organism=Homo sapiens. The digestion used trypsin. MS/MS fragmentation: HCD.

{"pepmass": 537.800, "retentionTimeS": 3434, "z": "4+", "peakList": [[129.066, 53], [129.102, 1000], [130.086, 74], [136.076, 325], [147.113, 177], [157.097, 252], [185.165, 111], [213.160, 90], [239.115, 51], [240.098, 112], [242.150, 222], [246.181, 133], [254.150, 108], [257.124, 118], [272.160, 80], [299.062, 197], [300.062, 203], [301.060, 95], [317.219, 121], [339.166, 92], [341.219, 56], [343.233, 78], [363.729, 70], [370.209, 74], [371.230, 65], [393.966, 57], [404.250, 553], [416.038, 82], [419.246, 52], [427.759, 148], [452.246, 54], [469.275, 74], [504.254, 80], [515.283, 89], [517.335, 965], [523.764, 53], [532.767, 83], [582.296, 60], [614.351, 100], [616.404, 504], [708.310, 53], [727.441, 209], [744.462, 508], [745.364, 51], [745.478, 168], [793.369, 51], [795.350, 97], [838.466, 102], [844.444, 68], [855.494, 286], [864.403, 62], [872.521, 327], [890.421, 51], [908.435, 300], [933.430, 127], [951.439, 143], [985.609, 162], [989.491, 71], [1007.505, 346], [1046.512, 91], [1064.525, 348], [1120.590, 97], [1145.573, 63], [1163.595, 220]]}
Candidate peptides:
* GVYTEKDASLVIQQVLSAVK - 0.90
Share of listed intensity explained: 74%
Protein's organism: Homo sapiens
Measured neutral mass: 2147.171 Da
Labelled peaks: 129.102 [a2] | 517.335 [y5] | 404.250 [y4] | 744.462 [y7] | 616.404 [y6] | 1064.525 [b10] | 872.521 [y8] | 136.076 [immonium Y] | 855.494 [y8-NH3] | 157.097 [b2] | 242.150 [int. IQ] | 1163.595 [b11] | 727.441 [y7-NH3] | 147.113 [y1] | 985.609 [y9] | 427.759 [y8-H2O 2+] | 951.439 [b9] | 246.181 [y2] | 933.430 [b9-H2O] | 317.219 [y3] | 257.124 [int. QQ] | 185.165 [int. LV-CO] | 254.150 [int. ASL-H2O] | 1046.512 [b10-H2O] | 213.160 [int. LV] | 532.767 [b10 2+] | 272.160 [int. ASL] | 130.086 [y1-NH3] | 370.209 [int. IQQ] | 469.275 [int. VIQQ] | 363.729 [y7-H2O 2+] | 371.230 [int. ASLV] | 864.403 [b8] | 582.296 [b11 2+] | 341.219 [int. VIQ] | 523.764 [b10-H2O 2+] | 793.369 [b7]